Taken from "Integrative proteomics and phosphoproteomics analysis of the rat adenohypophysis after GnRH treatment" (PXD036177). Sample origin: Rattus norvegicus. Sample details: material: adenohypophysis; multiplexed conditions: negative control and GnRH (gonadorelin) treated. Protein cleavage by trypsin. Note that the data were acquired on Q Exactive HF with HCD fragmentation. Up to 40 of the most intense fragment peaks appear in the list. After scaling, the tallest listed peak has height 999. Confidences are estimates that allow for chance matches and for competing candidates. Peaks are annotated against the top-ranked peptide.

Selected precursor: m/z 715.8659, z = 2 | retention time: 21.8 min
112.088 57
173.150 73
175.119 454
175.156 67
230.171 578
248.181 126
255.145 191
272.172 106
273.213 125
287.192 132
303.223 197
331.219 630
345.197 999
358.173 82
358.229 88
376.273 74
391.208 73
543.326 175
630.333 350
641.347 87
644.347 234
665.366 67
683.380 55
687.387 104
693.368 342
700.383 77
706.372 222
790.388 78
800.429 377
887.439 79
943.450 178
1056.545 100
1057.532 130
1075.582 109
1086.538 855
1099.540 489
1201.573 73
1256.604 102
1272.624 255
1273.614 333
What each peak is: {"112.09": "imm(R-NH3)", "175.12": "y1", "230.17": "intact tag", "345.20": "b1", "358.17": "y3-NH3", "641.35": "b4", "790.39": "y7", "943.45": "b7", "1056.55": "b8", "1086.54": "y10"}
Putative IDs:
* (+229.16)-DPAQC(+57.02)AAIAER (confidence 99%)
Modifications: a TMT 6/10/11-plex tag on the N-terminus and carbamidomethylation on C5; Elemental formula: C56[13C]4H100N17[15N]O20S; Calculated mass: 1429.7187 Da; Share of listed intensity explained: 39%; Cleavages seen: 5 of 10; Neutral mass: 1429.717 Da; Residues the ladder does not order: P2-Q4, C5-A7, A9-E10